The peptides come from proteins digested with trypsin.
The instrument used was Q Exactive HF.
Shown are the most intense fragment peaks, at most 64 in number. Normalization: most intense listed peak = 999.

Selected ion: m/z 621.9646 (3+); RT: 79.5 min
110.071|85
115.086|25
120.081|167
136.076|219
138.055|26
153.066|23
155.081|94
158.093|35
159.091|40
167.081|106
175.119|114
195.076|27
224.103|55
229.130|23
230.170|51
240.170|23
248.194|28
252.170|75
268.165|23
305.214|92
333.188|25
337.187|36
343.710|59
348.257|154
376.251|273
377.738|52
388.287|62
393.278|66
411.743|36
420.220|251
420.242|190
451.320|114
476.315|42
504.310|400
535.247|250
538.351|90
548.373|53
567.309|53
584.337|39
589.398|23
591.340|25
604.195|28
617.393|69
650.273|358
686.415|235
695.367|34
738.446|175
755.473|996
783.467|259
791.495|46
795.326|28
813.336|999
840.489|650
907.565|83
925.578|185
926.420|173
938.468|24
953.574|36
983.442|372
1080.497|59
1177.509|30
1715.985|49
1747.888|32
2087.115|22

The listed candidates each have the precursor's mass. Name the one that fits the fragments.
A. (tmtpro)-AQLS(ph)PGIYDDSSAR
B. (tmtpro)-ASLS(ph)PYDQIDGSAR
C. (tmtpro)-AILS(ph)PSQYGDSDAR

(tmtpro)-AQLS(ph)PGIYDDSSAR, choice A. b and y ions matched to peaks: 13 for A, 3 for B and 2 for C.

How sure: secure, 99%
Assignments: 136.076: imm. Y, 155.081: internal PG, 158.093: y1-17, 175.119: y1, 229.130: y2-17, 268.165: internal PGI, 305.214: tag ion, 333.188: y3, 348.257: a1, 376.251: b1, 420.220: y4, 476.315: a2, 504.310: b2, 535.247: y5, 589.398: a3, 617.393: b3, 650.273: y6, 686.415: b4-98, 783.467: b5-98, 795.326: y7-18, 813.336: y7, 840.489: b6-98, 926.420: y8, 938.468: b6, 953.574: b7-98, 983.442: y9, 1080.497: y10